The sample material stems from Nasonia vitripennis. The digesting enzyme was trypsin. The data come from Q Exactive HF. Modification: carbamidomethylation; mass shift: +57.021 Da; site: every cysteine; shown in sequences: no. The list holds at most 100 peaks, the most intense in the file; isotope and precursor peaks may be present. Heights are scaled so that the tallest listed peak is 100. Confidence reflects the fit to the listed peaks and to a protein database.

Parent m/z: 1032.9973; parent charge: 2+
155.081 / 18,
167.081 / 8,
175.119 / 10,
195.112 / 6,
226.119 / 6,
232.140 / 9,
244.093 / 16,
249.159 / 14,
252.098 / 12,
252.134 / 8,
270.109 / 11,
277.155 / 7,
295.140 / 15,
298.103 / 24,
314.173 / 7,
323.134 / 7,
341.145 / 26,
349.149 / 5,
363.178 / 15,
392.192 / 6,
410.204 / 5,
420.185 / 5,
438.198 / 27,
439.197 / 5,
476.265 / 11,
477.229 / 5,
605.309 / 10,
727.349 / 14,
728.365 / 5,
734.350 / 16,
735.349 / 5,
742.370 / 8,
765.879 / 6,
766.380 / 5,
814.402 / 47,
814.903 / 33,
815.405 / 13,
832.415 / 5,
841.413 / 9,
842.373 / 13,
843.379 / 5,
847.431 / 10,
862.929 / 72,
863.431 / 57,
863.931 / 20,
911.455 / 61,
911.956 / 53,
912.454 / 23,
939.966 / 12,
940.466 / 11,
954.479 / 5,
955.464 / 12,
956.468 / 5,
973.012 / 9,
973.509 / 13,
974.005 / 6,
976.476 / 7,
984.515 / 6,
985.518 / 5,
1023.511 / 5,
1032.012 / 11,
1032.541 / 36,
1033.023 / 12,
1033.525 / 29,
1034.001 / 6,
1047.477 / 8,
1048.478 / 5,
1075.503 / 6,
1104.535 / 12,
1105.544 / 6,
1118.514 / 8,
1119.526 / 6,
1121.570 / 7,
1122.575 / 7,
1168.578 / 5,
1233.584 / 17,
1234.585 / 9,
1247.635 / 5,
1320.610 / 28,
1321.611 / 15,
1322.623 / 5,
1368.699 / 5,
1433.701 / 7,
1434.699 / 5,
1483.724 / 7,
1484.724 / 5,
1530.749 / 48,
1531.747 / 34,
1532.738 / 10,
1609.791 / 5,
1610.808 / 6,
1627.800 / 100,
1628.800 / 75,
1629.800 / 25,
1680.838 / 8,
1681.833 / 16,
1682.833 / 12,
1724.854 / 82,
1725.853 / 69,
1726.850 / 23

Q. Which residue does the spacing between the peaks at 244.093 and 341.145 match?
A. A residue mass of 97.053, that of proline (P), matches the observed gap of 97.052.

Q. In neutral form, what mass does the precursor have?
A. 2063.980 Da, which is the difference m/z − 1.00728 multiplied by 2.

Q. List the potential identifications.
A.
1. ADGPPPPLSEQEIEEIMGR (99%)

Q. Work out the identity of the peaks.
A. int(GP) = 155.081 | y1 = 175.119 | int(PP) = 195.112 | y2 = 232.140 | b3 = 244.093 | int(GPP) = 252.134 | int(DGP) = 270.109 | b4-H2O = 323.134 | b4 = 341.145 | y3 = 363.178 | a5 = 410.204 | b5-H2O = 420.185 | b5 = 438.198 | b5+i = 439.197 | y4 = 476.265 | y5 = 605.309 | y6 = 734.350 | y6+i = 735.349 | y13²⁺ = 765.879 | y13²⁺+i = 766.380 | y14²⁺ = 814.402 | y14²⁺+i = 814.903 | y14²⁺+2i = 815.405 | b9 = 832.415 | y7 = 847.431 | y15²⁺ = 862.929 | y15²⁺+i = 863.431 | y15²⁺+2i = 863.931 | y16²⁺ = 911.455 | y16²⁺+i = 911.956 | y16²⁺+2i = 912.454 | y17²⁺ = 939.966 | y17²⁺+i = 940.466 | y8 = 976.476 | y9 = 1104.535 | y9+i = 1105.544 | y10 = 1233.584 | y10+i = 1234.585 | y11 = 1320.610 | y11+i = 1321.611 | y11+2i = 1322.623 | y12 = 1433.701 | y12+i = 1434.699 | y13 = 1530.749 | y13+i = 1531.747 | y13+2i = 1532.738 | y14-H2O = 1609.791 | y14-H2O+i = 1610.808 | y14 = 1627.800 | y14+i = 1628.800 | y14+2i = 1629.800 | y15 = 1724.854 | y15+i = 1725.853 | y15+2i = 1726.850

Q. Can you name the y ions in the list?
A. y1, y2, y3, y4, y5, y6, y7, y8, y9, y10, y11, y12, y13, y14, y15, y16 and y17.